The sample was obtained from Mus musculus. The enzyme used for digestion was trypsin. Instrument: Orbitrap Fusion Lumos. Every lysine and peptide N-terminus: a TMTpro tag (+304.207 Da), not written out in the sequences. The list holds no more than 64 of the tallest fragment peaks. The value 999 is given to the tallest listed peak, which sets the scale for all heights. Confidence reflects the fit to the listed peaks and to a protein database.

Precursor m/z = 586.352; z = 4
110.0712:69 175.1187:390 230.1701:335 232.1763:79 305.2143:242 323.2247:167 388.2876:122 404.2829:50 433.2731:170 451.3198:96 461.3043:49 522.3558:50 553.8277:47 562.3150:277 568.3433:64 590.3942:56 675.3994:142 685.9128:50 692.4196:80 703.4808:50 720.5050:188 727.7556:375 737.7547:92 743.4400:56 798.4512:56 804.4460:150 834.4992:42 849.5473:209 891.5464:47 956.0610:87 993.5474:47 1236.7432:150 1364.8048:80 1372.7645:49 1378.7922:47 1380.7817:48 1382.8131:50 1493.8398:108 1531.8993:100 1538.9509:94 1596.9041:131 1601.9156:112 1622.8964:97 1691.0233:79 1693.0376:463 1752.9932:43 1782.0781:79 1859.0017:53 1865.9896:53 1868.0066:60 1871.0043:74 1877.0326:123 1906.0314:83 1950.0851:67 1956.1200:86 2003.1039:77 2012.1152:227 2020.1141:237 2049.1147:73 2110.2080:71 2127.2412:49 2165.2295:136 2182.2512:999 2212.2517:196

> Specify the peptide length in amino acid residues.
Its length is 11 residues.

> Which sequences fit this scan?
#1 QELEKQEELKR (confidence 0.99)

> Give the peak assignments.
* 175.1187 = y1
* 562.3150 = b2
* 305.2143 = whole tag
* 849.5473 = y4
* 720.5050 = y3
* 433.2731 = b1
* 1236.7432 = b5
* 804.4460 = b4
* 675.3994 = b3
* 1493.8398 = b7
* 1622.8964 = b8
* 1538.9509 = y7
* 1364.8048 = b6
* 590.3942 = y2-NH3
* 703.4808 = y3-NH3
* 553.8277 = y6(2+)
* 834.4992 = y8(2+)

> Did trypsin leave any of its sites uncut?
It contains 2, located after K5 and K10.

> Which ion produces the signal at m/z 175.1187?
The peak at m/z 175.1187 is y1: the last residue (R), charge 1+.

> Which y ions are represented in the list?
y1, y3, y4, y6, y7 and y8.